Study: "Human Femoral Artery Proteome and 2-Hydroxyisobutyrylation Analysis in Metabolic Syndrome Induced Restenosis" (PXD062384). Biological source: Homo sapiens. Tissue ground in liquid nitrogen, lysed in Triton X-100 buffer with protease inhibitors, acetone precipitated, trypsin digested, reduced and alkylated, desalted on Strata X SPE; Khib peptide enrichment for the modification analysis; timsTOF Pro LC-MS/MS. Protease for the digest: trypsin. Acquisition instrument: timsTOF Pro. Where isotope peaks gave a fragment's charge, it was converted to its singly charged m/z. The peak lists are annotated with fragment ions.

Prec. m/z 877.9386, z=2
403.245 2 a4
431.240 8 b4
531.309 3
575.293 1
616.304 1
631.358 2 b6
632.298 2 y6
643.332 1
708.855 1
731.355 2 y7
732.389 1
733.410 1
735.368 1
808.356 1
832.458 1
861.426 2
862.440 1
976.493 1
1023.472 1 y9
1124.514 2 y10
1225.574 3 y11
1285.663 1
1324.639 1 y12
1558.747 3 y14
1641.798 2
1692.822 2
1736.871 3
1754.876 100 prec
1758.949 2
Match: [Delta:H(2)C(2)]-LGPHVTTEYVGPSSER
Probability correct: 35%
Observed mass: 1753.863 Da